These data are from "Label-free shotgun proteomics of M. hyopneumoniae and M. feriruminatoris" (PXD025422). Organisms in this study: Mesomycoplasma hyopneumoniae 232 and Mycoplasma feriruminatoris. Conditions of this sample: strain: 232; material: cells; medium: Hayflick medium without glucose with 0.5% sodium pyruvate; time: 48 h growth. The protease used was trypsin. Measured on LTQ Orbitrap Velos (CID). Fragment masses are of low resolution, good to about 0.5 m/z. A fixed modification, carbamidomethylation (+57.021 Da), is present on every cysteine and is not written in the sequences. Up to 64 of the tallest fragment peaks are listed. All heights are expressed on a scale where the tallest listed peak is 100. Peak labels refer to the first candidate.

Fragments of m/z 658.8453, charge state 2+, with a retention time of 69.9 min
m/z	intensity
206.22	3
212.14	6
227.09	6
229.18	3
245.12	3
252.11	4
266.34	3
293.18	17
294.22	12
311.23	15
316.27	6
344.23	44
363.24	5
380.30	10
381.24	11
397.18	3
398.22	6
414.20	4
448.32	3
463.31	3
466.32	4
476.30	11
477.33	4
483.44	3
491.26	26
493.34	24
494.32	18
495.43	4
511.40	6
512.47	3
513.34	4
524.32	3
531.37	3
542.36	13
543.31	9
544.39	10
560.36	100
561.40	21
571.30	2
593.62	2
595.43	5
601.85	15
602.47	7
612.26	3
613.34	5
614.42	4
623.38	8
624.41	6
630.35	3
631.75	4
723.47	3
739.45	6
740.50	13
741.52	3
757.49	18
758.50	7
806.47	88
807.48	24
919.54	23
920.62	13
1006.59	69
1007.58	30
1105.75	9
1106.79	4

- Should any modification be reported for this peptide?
  Negative.

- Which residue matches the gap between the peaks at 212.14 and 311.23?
  Taking the difference yields 99.09, in agreement with valine (V), residue mass 99.07.

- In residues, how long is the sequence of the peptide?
  The peptide has 12 residues.

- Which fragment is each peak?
  212.14 is b2, 245.12 is y2-NH3, 293.18 is b3-H2O, 311.23 is b3, 380.30 is b4-H2O, 381.24 is b4-NH3, 398.22 is b4, 463.31 is y4, 483.44 is a5, 493.34 is b5-H2O, 511.40 is b5, 542.36 is y5-H2O, 544.39 is y10-H2O++, 560.36 is y5, 561.40 is y5 iso1, 601.85 is y11++, 739.45 is b7-H2O, 740.50 is b7-NH3, 741.52 is b7-NH3 iso1, 757.49 is b7, 758.50 is b7 iso1, 806.47 is y7, 807.48 is y7 iso1, 919.54 is y8, 920.62 is y8 iso1, 1006.59 is y9, 1007.58 is y9 iso1, 1105.75 is y10, 1106.79 is y10 iso1

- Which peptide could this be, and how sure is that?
  NPVSLFVPNSDK
Confidence: almost certain

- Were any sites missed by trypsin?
  Zero.

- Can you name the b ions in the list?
  b2, b3, b4, b5 and b7.

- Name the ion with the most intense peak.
  The ion y5 accounts for m/z 560.36: the last 5 residues (PNSDK), charge 1+.